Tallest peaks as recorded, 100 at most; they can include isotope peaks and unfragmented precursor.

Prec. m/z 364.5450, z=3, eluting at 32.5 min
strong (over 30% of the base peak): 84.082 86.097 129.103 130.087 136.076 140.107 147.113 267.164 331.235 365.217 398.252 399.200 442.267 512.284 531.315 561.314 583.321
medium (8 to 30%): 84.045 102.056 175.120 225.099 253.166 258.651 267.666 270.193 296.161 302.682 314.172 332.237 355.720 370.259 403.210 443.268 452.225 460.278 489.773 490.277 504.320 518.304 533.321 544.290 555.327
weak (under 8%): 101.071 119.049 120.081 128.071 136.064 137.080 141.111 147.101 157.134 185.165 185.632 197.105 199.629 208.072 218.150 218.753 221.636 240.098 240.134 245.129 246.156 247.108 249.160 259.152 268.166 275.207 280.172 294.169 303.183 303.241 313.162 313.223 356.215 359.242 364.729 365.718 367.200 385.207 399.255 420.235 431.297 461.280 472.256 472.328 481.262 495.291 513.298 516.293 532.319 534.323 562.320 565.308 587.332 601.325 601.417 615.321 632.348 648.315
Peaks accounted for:
m/z 84.045: imm. E-H2O
m/z 84.082: imm. K-NH3
m/z 86.097: imm. L/I
m/z 101.071: imm. Q
m/z 102.056: imm. E
m/z 129.103: y_1-H2O
m/z 130.087: y_1-NH3
m/z 136.076: imm. Y
m/z 137.080: imm. Y isotope
m/z 147.113: y_1
m/z 199.629: b_3++
m/z 221.636: y_3-H2O++
m/z 253.166: b_2-NH3
m/z 270.193: b_2
m/z 296.161: internal EK(prop)-H2O
m/z 313.223: y_2-H2O
m/z 314.172: internal EK(prop)
m/z 331.235: y_2
m/z 332.237: y_2 isotope
m/z 367.200: internal AEK(prop)-H2O
m/z 370.259: a_3
m/z 385.207: internal AEK(prop)
m/z 398.252: b_3
m/z 399.255: b_3 isotope
m/z 403.210: y_6-NH3++
m/z 442.267: y_3-H2O
m/z 443.268: y_3-H2O isotope
m/z 460.278: y_3
m/z 461.280: y_3 isotope
m/z 481.262: y_7-NH3++
m/z 489.773: y_7++
m/z 490.277: y_7++ isotope
m/z 531.315: y_4
m/z 532.319: y_4 isotope
m/z 533.321: a_4
m/z 534.323: a_4 isotope
m/z 544.290: b_4-NH3
m/z 561.314: b_4
m/z 562.320: b_4 isotope
m/z 615.321: b_5-NH3
m/z 632.348: b_5
Putative peptide: LRQYAEK(prop)K (90%)
Modifications: propionylation on K7
Formula: C49H82N14O14
Theoretical neutral mass: 1090.6135 Da
Precursor mass error: -0.3 ppm
Matched intensity: 58%
Backbone bonds with an ion: 7 of 7
Measured neutral mass: 1090.613 Da

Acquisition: organism=Homo sapiens. Sample details: strain: U2OS; material: cells (histone gel bands from total extract). Digested with trypsin. Tandem mass spectra were obtained on Q Exactive HF by means of HCD fragmentation.